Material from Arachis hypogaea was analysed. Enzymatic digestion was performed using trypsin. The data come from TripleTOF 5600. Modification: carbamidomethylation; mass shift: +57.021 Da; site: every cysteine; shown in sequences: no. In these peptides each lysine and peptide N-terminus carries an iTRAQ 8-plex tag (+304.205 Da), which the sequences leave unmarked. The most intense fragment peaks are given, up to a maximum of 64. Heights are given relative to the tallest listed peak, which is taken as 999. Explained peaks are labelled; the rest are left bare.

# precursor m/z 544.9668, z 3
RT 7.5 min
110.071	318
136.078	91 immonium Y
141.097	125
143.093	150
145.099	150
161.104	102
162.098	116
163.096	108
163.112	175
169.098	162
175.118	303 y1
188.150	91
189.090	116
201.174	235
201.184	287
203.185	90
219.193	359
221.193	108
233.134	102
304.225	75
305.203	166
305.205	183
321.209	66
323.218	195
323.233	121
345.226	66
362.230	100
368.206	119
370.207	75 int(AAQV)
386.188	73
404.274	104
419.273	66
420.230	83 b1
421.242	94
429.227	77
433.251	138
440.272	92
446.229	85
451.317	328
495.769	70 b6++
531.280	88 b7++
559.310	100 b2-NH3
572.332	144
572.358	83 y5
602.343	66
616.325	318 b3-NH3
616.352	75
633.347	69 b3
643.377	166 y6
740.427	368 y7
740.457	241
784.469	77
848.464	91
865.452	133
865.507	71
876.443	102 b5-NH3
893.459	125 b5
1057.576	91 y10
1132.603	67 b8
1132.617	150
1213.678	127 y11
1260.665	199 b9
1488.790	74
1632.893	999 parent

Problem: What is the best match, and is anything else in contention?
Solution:
#1 DRGPYPAAQVVR	99%